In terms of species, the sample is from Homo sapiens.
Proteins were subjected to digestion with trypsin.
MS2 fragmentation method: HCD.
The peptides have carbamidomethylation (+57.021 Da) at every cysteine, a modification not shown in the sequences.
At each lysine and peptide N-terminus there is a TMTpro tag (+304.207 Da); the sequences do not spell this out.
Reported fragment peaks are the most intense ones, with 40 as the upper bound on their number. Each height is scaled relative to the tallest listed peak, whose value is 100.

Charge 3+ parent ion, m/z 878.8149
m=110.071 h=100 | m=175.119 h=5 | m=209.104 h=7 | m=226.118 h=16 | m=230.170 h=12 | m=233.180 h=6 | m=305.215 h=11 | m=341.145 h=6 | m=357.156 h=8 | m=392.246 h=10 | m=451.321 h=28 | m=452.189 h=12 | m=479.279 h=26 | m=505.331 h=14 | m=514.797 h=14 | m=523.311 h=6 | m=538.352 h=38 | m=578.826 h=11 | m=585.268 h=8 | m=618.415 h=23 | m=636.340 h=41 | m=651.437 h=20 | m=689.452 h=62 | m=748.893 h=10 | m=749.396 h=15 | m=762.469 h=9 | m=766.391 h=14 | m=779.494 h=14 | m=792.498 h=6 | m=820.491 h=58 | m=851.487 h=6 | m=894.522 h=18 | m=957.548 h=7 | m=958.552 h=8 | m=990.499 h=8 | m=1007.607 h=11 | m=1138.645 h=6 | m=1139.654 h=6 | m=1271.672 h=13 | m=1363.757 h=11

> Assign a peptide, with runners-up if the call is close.
1. SILAMHAQDPQMLDQLSK [high, 99%]

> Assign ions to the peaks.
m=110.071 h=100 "imm H" | m=175.119 h=5 "?" | m=209.104 h=7 "int(HA)" | m=226.118 h=16 "int(PQ)" | m=230.170 h=12 "?" | m=233.180 h=6 "?" | m=305.215 h=11 "intact tag" | m=341.145 h=6 "int(QDP)" | m=357.156 h=8 "int(PQM)" | m=392.246 h=10 "b1" | m=451.321 h=28 "y1" | m=452.189 h=12 "int(HAQD)" | m=479.279 h=26 "b6(2+)" | m=505.331 h=14 "b2" | m=514.797 h=14 "b7(2+)" | m=523.311 h=6 "?" | m=538.352 h=38 "y2" | m=578.826 h=11 "b8(2+)" | m=585.268 h=8 "int(PQMLD)" | m=618.415 h=23 "b3" | m=636.340 h=41 "b9(2+)" | m=651.437 h=20 "y3" | m=689.452 h=62 "b4" | m=748.893 h=10 "b11(2+)" | m=749.396 h=15 "b11(2+) 13C" | m=762.469 h=9 "y4-17" | m=766.391 h=14 "?" | m=779.494 h=14 "y4" | m=792.498 h=6 "a5" | m=820.491 h=58 "b5" | m=851.487 h=6 "?" | m=894.522 h=18 "y5" | m=957.548 h=7 "b6" | m=958.552 h=8 "b6 13C" | m=990.499 h=8 "?" | m=1007.607 h=11 "y6" | m=1138.645 h=6 "y7" | m=1139.654 h=6 "y7 13C" | m=1271.672 h=13 "b9" | m=1363.757 h=11 "y9"

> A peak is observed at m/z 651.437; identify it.
m/z 651.437: y3, the last 3 residues (LSK), charge 1+.

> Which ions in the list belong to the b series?
b1, b2, b3, b4, b5, b6, b7, b8, b9 and b11.

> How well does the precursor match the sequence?
Error +2.4 ppm vs. calculated m/z 878.8128.

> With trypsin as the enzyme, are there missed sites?
No.